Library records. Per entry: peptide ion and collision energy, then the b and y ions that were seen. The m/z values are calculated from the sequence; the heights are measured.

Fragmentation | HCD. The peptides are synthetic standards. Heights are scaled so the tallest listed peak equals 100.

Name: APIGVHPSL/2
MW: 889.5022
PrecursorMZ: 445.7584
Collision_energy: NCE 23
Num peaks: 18
110.071 1 immonium H
132.102 9 y1
169.097 26 b2
219.134 1 y2
282.181 6 b3
288.169 1 b6++
316.187 18 y3
339.203 2 b4
361.713 7 y7++
380.211 8 b8++
410.240 100 y8++
438.271 2 b5
453.246 5 y4
552.314 3 y5
575.330 13 b6
609.336 39 y6
722.420 42 y7
819.472 8 y8

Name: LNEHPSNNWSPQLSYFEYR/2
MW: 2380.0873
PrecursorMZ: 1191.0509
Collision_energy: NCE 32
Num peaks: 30
175.119 16 y1
228.134 12 b2
338.182 37 y2
357.177 13 b3
494.236 100 b4
591.289 6 b5
614.293 13 y4
678.321 7 b6
777.357 14 y5
792.363 9 b7
864.389 31 y6
906.406 16 b8
944.437 18 y15++
977.473 14 y7
1012.966 20 y16++
1077.487 5 y17++
1092.486 15 b9
1105.531 4 y8
1134.509 9 y18++
1179.518 17 b10
1202.584 93 y9
1289.616 59 y10
1404.629 6 b12
1475.695 27 y11
1517.713 5 b13
1589.738 15 y12
1703.781 9 y13
1767.808 3 b15
1790.813 16 y14
1887.866 99 y15

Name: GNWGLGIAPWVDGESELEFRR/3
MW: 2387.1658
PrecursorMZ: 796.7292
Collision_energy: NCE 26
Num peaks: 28
172.072 3 b2
175.119 2 y1
239.648 1 y3++
331.220 1 y2
358.151 5 b3
415.172 8 b4
468.749 1 y7++
478.288 2 y3
528.257 7 b5
561.781 11 y9++
585.278 1 b6
619.294 2 y10++
668.828 1 y11++
698.362 2 b7
720.415 1 y5
761.868 1 y12++
769.399 1 b8
810.394 35 y13++
845.913 54 y14++
902.455 18 y15++
930.966 100 y16++
936.490 1 y7
987.508 21 y17++
1016.018 44 y18++
1109.058 4 y19++
1122.554 6 y9
1151.600 1 b11
1619.781 1 y13

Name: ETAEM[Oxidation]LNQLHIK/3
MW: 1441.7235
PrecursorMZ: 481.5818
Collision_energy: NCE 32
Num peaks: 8
147.113 100 y1
260.197 47 y2
397.256 60 y3
506.784 43 y8++
510.340 59 y4
638.398 42 y5
752.441 77 y6
865.525 40 y7

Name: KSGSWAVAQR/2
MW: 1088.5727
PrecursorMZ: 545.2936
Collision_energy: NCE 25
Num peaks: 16
175.119 20 y1
216.134 10 b2
273.156 4 b3
360.188 4 b4
374.215 14 y3
473.283 7 y4
481.246 7 y9++
544.320 27 y5
546.267 11 b5
617.304 3 b6
716.373 10 b7
730.399 13 y6
817.432 8 y7
874.453 35 y8
915.468 10 b9
961.485 100 y9

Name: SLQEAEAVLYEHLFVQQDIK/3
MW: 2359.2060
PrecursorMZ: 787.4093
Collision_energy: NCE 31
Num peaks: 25
147.113 35 y1
201.123 74 b2
260.197 52 y2
329.182 41 b3
375.224 14 y3
458.225 21 b4
503.282 17 y4
564.314 16 y9++
628.835 9 y10++
631.341 22 y5
710.367 43 y11++
730.409 25 y6
766.909 57 y12++
816.443 42 y13++
851.962 74 y14++
877.478 53 y7
916.483 60 y15++
952.002 92 y16++
990.562 26 y8
1016.523 100 y17++
1080.552 50 y18++
1127.621 26 y9
1256.663 26 y10
1419.727 36 y11
1532.811 19 y12

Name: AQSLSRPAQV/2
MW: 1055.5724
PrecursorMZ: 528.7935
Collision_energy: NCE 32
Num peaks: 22
118.086 2 y1
200.103 33 b2
246.145 3 y2
287.135 8 b3
317.182 1 y3
329.188 1 y6++
370.706 1 b7++
400.219 1 b4
406.225 1 b8++
414.235 6 y4
470.254 2 b9++
487.251 1 b5
493.275 1 y9++
570.336 4 y5
643.352 6 b6
657.368 26 y6
740.405 6 b7
770.452 18 y7
811.442 3 b8
857.484 100 y8
939.501 2 b9
985.543 1 y9

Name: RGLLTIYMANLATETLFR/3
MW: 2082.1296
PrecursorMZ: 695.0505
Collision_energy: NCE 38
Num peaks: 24
175.119 30 y1
218.139 1 y3++
322.187 12 y2
327.719 2 b6++
409.250 10 b7++
435.271 9 y3
440.298 5 b4
474.770 2 b8++
536.319 30 y4
541.346 28 b5
567.310 2 b10++
623.852 6 b11++
654.430 82 b6
665.362 20 y5
766.409 72 y6
817.493 95 b7
837.446 100 y7
948.534 29 b8
950.531 23 y8
1019.571 22 b9
1064.573 19 y9
1133.614 41 b10
1135.611 22 y10
1266.651 2 y11